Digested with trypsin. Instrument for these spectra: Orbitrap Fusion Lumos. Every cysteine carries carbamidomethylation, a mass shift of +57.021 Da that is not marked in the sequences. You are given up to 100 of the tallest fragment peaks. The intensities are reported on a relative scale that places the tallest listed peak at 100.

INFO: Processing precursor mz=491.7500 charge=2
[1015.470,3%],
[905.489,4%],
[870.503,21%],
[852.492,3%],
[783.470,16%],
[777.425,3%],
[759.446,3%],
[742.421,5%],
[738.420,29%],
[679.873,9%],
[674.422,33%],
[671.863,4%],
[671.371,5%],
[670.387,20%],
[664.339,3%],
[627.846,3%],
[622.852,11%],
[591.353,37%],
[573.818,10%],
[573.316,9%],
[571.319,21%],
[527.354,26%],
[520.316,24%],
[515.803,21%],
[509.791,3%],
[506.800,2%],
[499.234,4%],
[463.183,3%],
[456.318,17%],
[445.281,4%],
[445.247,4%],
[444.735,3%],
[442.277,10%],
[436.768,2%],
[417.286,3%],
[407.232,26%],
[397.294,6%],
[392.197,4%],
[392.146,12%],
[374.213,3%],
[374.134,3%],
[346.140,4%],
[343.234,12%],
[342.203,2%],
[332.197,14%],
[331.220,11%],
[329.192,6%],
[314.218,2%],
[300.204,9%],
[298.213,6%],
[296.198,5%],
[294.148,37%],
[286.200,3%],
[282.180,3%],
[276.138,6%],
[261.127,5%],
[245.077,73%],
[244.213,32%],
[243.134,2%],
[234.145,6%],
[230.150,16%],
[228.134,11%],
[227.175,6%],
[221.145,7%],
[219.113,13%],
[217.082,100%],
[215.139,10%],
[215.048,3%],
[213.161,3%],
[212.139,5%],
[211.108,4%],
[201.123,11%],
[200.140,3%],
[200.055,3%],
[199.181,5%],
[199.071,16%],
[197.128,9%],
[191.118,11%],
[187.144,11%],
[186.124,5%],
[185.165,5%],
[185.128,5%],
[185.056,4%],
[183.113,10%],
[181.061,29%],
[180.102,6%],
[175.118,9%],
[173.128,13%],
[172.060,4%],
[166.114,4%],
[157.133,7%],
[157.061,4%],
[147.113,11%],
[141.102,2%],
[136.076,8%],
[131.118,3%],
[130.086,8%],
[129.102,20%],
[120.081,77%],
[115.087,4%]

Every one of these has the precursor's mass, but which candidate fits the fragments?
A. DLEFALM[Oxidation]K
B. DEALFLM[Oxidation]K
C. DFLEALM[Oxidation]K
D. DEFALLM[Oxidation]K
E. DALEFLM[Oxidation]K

Option: D; peptide: DEFALLM[Oxidation]K.

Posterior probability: 99%
Peak annotations: 147.113 [y1 +K] | 294.148 [y2 +M[Oxidation]] | 407.232 [y3 +L] | 520.316 [y4 +L] | 591.353 [y5 +A] | 738.420 [y6 +F] | 245.077 [b2 +DE] | 392.146 [b3 +F] | 463.183 [b4 +A] | 129.102 [y1-H2O] | 130.086 [y1-NH3] | 230.150 [y2-CH4SO] | 276.138 [y2-H2O] | 343.234 [y3-CH4SO] | 456.318 [y4-CH4SO] | 527.354 [y5-CH4SO] | 674.422 [y6-CH4SO] | 374.134 [b3-H2O] | 217.082 [a2] | 298.213 [internal ALL] | 332.197 [internal FAL] | 374.213 [internal LLM[Oxidation]] | 445.247 [internal ALLM[Oxidation]] | 445.281 [internal FALL] | 120.081 [F immonium]
Probable co-eluting peptide: LSLVEIGPR/2 at m/z 492.30, with 175.118 [y1] | 201.123 [b2] | 329.192 [y3] | 442.277 [y4] | 571.319 [y5] | 670.387 [y6] | 783.470 [y7] | 870.503 [y8]